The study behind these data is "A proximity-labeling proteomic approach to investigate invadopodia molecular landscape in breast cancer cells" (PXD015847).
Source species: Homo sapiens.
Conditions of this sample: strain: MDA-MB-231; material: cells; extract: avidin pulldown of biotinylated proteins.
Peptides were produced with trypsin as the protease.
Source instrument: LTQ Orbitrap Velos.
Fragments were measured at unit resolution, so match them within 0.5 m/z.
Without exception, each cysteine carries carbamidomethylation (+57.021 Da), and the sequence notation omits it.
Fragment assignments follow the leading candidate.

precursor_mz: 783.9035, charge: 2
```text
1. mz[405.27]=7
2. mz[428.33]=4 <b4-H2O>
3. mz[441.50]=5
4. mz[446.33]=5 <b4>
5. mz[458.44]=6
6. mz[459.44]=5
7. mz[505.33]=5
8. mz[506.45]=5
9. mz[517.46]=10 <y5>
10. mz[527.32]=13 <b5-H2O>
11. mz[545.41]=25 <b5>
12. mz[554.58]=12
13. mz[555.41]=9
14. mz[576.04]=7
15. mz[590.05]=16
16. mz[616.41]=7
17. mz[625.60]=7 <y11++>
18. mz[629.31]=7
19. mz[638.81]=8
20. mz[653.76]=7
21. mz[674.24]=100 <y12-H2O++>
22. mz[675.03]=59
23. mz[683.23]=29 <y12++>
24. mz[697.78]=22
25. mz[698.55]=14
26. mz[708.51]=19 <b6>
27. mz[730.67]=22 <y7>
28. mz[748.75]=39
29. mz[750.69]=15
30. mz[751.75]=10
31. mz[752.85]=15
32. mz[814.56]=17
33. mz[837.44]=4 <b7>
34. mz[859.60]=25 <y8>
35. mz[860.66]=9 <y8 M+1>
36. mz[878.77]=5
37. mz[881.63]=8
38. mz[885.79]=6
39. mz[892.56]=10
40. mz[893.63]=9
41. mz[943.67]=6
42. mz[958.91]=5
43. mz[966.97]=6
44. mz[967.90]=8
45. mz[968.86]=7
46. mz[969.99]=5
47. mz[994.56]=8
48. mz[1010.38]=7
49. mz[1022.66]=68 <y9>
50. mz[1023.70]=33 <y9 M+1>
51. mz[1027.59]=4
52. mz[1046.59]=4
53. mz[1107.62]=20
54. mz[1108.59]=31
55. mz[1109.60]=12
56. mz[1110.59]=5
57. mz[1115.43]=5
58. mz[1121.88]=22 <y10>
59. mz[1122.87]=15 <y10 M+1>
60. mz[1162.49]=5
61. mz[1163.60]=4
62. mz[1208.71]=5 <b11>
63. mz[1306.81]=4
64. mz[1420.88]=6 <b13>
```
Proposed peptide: SN[Deamidated]DKVYENVTGLVK (95%)
Mods: deamidation on N2
Theoretical neutral mass: 1565.7937 Da
Bonds covered: 9 of 13
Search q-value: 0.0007
From protein: Focal adhesion kinase 1 (PTK2, Q05397)
Position in protein: 920-933
Protein's organism: Homo sapiens
Measured neutral mass: 1565.792 Da
Stretches of unproven order: S1-N2, N8-V9, T10-G11, L12-V13